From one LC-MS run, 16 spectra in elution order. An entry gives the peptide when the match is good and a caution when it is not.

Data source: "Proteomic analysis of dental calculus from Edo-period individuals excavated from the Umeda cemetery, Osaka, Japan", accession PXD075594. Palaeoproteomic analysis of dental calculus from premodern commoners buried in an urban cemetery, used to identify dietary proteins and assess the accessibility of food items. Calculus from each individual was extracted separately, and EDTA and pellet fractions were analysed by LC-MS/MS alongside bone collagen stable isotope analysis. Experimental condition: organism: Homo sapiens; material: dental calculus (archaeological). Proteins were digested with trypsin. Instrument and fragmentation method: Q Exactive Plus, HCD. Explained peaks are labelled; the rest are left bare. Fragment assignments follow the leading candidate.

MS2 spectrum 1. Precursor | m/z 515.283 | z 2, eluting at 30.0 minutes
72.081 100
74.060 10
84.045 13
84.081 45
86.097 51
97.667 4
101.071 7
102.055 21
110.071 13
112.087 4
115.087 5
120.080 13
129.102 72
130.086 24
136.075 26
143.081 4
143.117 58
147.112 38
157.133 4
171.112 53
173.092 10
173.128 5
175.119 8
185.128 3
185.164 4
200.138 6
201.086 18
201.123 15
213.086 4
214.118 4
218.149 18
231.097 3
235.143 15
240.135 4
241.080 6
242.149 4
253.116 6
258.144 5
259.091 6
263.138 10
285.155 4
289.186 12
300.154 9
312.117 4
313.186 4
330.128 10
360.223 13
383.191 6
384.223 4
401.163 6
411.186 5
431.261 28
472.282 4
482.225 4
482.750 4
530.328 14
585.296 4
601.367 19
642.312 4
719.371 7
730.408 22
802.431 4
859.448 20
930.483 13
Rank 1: not identified

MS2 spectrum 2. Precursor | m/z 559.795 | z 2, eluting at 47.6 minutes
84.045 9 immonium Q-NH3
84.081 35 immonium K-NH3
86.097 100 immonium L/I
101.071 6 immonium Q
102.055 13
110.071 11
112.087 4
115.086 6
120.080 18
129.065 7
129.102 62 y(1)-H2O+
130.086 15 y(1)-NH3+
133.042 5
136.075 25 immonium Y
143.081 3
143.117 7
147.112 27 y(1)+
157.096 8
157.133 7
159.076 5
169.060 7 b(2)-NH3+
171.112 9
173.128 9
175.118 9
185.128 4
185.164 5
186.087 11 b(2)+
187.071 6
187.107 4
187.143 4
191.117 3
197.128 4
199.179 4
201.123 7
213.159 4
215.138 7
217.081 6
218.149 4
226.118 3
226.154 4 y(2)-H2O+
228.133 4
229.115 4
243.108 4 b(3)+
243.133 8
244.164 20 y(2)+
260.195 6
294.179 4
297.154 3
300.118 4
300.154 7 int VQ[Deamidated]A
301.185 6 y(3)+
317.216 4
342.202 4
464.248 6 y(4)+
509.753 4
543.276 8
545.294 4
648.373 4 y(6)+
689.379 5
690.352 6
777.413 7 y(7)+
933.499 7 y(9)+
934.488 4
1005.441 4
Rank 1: GQGVQ[Deamidated]AIYGPK (0.99)

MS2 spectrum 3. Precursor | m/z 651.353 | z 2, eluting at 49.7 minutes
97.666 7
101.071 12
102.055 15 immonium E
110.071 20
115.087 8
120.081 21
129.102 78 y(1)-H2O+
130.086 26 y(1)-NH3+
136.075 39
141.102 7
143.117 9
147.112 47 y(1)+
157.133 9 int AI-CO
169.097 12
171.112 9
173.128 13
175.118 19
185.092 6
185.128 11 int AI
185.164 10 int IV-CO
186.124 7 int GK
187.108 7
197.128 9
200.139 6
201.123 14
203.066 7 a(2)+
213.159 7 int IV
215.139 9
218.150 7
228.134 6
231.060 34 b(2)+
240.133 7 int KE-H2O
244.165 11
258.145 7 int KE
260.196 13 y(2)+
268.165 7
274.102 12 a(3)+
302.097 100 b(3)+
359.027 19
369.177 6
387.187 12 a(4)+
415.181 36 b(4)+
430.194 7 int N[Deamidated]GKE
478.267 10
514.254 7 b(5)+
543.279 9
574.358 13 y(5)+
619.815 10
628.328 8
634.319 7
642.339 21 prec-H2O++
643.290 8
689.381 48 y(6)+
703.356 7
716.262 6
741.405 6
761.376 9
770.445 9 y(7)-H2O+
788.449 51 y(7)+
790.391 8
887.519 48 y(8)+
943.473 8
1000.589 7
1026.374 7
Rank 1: DDAIVVN[Deamidated]GKEIK (0.99)

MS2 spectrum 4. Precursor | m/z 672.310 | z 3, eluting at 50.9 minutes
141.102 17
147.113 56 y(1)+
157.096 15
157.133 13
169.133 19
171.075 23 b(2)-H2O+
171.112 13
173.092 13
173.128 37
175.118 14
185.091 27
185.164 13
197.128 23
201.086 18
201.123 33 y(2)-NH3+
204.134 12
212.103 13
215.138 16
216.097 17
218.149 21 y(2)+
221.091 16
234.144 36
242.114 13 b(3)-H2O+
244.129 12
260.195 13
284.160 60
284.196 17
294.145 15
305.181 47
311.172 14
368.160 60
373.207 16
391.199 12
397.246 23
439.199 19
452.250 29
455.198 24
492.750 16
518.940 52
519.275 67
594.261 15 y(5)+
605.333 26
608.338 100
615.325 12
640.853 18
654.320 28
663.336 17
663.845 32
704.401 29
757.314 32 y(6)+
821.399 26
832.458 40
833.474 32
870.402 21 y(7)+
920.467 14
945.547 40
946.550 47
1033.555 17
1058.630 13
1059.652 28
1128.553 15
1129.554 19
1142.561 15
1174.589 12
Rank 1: STAPTEAEQTQIYTDC[Carbamidomethyl]AK selected as M+1 (0.80)

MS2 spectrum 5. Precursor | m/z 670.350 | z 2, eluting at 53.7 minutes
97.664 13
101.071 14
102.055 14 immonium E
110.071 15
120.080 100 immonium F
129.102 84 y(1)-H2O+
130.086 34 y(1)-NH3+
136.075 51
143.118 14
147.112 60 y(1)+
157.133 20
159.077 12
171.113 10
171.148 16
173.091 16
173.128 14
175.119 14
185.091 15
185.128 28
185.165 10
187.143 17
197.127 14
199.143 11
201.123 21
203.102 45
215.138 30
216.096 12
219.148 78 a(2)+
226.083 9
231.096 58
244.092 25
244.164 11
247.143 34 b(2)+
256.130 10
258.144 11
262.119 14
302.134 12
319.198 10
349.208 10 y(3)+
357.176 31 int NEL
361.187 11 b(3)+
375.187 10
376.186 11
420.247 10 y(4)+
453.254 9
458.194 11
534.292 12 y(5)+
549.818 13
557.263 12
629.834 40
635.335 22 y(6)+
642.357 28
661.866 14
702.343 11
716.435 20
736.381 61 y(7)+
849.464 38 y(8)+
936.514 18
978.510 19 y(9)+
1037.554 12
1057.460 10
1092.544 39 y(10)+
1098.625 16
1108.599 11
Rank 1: VFNELTTNATTK selected as M+1 (0.99)

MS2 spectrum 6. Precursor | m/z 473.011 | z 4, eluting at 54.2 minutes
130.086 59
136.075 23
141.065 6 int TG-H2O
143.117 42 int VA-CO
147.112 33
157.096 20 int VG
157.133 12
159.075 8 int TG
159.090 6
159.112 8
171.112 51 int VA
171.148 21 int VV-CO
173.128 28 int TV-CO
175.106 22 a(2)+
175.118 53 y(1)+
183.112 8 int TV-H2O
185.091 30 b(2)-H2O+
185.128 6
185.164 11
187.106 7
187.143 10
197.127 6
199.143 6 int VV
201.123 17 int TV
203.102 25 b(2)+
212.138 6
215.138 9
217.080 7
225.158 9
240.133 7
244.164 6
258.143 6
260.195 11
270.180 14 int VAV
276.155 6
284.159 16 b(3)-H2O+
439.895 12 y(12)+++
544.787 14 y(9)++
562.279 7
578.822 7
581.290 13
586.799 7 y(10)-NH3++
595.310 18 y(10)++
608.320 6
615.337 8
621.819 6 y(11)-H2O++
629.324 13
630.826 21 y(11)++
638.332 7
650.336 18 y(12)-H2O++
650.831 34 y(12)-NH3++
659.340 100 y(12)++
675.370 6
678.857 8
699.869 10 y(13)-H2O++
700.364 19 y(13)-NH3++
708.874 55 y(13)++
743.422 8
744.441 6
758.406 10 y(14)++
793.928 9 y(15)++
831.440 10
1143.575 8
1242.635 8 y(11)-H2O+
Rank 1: TTVAVVGATGQVGREMRR selected as M+1 (0.99)

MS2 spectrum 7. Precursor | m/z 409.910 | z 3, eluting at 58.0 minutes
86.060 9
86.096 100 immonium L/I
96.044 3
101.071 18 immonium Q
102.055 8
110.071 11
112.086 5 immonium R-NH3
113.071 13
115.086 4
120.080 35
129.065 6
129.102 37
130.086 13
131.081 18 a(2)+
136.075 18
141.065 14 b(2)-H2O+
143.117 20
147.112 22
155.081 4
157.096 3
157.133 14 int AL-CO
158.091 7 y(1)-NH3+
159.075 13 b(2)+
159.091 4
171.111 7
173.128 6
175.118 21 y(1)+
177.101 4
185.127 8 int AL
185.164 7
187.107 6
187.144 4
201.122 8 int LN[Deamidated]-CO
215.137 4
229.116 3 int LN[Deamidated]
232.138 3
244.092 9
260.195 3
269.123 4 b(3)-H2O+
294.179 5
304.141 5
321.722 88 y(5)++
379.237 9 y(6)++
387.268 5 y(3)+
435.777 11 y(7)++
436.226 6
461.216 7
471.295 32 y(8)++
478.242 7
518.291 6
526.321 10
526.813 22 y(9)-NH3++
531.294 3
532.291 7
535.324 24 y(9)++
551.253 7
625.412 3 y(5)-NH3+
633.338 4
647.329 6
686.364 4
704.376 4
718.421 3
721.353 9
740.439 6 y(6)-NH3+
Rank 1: GTQALN[Deamidated]VRVIR (0.99)

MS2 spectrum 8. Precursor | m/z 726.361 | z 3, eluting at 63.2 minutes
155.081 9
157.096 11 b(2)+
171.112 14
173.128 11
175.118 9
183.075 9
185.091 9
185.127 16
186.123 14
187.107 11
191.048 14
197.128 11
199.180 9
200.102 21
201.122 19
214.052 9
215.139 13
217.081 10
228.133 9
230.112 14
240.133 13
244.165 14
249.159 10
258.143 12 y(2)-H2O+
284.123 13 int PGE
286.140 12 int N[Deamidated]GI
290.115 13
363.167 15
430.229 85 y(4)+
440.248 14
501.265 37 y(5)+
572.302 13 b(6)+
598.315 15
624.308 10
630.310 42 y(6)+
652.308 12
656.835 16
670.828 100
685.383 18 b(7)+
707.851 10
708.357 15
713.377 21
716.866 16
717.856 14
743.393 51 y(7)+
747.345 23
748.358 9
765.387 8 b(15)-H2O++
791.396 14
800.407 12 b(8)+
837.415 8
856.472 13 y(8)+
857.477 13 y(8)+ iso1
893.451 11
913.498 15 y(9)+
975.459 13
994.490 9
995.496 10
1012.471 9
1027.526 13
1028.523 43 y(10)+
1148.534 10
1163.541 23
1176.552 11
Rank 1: VGKGTEIDTTM[Oxidation]N[Deamidated]GIIEAPGEK (0.90)

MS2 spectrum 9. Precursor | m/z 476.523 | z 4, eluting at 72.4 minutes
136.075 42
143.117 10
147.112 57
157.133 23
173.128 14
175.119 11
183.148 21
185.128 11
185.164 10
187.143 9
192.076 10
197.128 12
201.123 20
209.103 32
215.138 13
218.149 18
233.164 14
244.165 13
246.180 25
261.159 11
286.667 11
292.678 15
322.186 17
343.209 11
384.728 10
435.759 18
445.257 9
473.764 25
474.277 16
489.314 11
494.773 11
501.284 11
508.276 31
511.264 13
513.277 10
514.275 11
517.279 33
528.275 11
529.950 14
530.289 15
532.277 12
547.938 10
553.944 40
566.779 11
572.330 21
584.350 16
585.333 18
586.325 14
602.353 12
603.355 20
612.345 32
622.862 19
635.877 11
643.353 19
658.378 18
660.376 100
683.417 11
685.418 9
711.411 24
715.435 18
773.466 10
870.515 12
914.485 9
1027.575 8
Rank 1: unassigned

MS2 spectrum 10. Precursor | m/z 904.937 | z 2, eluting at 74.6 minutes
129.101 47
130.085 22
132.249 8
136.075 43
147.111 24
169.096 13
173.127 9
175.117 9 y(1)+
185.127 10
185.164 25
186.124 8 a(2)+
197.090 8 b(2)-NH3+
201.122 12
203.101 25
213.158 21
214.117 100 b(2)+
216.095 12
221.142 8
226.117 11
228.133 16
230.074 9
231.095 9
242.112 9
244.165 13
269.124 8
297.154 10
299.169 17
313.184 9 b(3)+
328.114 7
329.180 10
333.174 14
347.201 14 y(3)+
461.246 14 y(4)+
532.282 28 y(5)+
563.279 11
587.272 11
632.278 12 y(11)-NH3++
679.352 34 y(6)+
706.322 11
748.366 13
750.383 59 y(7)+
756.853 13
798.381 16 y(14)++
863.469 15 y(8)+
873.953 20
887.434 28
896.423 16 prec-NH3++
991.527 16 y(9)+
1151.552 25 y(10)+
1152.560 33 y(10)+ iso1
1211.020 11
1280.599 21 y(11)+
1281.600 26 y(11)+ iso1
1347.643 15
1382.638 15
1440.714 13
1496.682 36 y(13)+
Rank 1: VNVN[Deamidated]TEC[Carbamidomethyl]QIAFANATR (0.75) / VNVNTEC[Carbamidomethyl]Q[Deamidated]IAFANATR (0.05)
Too few site-determining ions to place the modification firmly.

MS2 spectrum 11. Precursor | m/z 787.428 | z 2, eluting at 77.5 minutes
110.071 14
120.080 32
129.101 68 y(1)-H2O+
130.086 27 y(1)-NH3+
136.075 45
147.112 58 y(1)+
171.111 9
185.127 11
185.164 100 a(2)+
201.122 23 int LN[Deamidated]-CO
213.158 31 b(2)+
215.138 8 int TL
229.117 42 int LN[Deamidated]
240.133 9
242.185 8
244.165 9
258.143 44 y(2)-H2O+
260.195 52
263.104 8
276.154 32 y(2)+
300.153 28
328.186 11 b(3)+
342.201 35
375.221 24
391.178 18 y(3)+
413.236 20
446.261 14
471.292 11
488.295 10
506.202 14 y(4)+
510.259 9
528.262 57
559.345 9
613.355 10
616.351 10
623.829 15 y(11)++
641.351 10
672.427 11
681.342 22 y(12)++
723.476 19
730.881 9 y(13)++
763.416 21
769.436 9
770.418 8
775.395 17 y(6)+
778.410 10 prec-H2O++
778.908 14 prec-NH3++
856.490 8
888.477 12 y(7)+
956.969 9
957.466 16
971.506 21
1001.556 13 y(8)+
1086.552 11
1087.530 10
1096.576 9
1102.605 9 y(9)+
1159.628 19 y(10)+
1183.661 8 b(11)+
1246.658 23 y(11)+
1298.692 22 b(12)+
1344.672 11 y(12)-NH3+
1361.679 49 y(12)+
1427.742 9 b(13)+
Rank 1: LVDSGTLIRLN[Deamidated]DEK (0.98)

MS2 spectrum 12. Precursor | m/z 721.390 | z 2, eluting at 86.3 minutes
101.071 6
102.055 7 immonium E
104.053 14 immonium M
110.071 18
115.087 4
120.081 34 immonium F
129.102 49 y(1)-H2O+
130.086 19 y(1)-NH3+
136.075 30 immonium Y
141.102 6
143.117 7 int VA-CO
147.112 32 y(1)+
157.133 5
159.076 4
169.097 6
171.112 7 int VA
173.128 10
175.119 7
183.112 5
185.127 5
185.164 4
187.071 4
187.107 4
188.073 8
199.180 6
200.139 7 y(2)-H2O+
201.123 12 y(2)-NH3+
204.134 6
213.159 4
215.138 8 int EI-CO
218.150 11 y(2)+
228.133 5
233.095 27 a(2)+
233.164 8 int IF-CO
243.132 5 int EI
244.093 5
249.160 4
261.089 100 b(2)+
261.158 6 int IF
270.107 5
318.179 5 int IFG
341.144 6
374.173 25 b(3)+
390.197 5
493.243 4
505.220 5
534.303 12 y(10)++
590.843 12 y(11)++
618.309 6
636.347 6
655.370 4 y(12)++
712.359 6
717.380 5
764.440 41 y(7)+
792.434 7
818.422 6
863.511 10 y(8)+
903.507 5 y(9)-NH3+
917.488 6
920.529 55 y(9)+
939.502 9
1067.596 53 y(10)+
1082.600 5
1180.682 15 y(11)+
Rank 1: MEIFGVGYRVAAK selected as M+1 (0.99)

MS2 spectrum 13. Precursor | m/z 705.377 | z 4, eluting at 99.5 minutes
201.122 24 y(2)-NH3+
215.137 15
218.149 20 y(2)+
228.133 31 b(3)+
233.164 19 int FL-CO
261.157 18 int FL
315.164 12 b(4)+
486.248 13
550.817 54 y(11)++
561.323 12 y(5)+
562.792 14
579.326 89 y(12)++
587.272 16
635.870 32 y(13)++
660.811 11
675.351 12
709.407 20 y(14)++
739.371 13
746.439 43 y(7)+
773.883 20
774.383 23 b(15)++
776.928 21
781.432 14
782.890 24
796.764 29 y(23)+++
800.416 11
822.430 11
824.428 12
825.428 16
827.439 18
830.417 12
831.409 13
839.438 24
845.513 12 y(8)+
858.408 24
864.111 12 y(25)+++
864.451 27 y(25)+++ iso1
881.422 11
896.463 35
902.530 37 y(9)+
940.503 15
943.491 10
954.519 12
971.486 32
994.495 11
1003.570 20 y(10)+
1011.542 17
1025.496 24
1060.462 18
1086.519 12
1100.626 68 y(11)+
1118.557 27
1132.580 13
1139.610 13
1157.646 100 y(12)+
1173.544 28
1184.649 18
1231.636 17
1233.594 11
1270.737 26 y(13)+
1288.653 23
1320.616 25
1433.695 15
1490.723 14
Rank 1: AGVSDPDRPTGSFLFLGPTGVGKTELAK selected as M+1 (0.90)

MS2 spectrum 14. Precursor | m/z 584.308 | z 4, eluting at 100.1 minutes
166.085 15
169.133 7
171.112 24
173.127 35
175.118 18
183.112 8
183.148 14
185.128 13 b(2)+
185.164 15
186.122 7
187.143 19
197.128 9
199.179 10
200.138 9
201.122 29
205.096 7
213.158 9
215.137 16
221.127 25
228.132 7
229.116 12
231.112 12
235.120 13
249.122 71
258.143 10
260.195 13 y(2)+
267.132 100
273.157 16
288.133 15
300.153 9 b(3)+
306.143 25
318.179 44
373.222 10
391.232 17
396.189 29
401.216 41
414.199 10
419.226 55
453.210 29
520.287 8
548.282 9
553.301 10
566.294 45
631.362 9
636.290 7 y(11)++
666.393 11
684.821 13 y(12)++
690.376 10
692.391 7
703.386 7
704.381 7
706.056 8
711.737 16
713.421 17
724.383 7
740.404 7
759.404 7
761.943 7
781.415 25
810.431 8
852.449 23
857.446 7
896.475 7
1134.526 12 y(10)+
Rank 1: LADLLAPRDPHDGDDIVMEIK selected as M+1 (0.70)

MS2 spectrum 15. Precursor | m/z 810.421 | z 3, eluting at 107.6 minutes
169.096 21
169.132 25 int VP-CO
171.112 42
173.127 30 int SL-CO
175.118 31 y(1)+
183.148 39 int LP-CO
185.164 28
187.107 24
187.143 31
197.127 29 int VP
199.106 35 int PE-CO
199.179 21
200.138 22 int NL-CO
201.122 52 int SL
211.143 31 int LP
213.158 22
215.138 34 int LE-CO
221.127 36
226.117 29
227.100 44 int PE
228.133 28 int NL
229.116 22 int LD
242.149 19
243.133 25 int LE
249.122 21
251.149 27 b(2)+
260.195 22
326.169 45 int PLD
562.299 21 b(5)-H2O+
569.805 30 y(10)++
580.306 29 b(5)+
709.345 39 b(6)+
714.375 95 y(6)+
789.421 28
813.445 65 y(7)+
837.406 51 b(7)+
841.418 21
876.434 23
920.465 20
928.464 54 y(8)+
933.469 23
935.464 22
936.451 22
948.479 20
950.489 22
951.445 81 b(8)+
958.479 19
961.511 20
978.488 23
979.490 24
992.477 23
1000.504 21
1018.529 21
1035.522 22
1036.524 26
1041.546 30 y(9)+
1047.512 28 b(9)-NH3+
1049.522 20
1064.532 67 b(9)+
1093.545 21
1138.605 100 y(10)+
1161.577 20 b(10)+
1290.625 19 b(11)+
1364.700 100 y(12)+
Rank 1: HLESLEQNLPEPLDVPELAER selected as M+1 (0.99)

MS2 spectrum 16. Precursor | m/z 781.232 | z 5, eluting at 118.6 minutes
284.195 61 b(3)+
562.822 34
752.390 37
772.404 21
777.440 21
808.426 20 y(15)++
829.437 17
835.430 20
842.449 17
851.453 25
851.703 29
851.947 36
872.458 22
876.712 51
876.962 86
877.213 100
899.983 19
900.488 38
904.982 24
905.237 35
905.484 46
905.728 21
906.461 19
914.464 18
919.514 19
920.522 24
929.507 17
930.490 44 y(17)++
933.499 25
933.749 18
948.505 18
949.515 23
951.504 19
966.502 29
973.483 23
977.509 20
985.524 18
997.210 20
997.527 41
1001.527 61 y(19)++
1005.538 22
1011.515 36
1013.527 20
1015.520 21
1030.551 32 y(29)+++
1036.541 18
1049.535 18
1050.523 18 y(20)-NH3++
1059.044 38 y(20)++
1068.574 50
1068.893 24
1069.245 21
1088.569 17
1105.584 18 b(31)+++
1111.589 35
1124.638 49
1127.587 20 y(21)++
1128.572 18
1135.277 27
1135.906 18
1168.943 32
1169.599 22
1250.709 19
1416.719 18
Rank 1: VALLTAELTSPRPLIAHDAAPFSEATQRELDLIAAAK selected as M+2 (0.60)